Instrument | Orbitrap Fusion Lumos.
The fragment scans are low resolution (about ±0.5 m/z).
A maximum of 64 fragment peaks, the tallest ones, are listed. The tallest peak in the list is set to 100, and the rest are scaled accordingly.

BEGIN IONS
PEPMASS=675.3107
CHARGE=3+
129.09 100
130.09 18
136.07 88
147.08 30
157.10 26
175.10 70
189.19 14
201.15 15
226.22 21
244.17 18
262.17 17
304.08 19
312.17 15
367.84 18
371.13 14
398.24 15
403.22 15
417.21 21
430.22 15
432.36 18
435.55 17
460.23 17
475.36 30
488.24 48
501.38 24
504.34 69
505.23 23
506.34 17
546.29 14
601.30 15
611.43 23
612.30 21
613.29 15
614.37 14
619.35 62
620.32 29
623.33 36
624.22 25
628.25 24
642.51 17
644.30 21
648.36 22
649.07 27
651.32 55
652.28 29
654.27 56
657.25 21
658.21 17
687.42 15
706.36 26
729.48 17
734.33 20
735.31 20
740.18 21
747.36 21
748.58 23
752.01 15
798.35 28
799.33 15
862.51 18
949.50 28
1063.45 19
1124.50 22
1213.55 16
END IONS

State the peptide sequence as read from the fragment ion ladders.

Precursor m/z 675.3107 at 3+ works out to 2022.910 Da neutral mass.

y ions read from the C-terminal end; the starting point is water plus a proton (19.018):
y1 175.10: +156.08 = R
y2 304.08: +128.98 = E
y3 403.22: +99.14 = V
y4 504.34: +101.12 = T
y5 619.35: +115.01 = D
y6 747.36: +128.01 = K/Q
y7 862.51: +115.15 = D
y8 949.50: +86.99 = S
y9 1063.45: +113.95 = N
The whole peptide (MH+) lies 960.47 above the last y ion, matching a gap, not read here

b series (read from the N-terminus; start 1.007, a proton):
b 417.21: +416.20 = a gap, not read here
b 488.24: +71.03 = A
b 651.32: +163.08 = Y
b 798.35: +147.03 = a mass that would fit F, or M(+15.99)

Across the two ladders, b 798.35 to the complement of y 1063.45: 163.12 = Y

Partial sequence: [416.20 Da]AY[147.03 Da]YNSD(K/Q)DTVER.

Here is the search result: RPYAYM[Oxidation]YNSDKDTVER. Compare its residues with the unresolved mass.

RPY accounts for the 416.20 gap (calc. 416.217).
M[Oxidation] accounts for the 147.03 gap (calc. 147.035).
Its calculated mass is 2022.911 Da, and the precursor gives 2022.910.

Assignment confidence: firm, 99%
Annotation: 129.09 a1, 136.07 imm. Y, 157.10 y1-H2O, 175.10 y1, 226.22 a2, 304.08 y2, 403.22 y3, 417.21 b3, 460.23 a4, 475.36 y8++, 488.24 b4, 504.34 y4, 505.23 y4 isotope, 601.30 y5-H2O, 619.35 y5, 620.32 y5 isotope, 623.33 y15+++ or a5, 651.32 b5, 652.28 b5 isotope, 687.42 y11++, 747.36 y6, 752.01 b12-H2O++, 798.35 b6, 799.33 b6 isotope, 862.51 y7, 949.50 y8, 1063.45 y9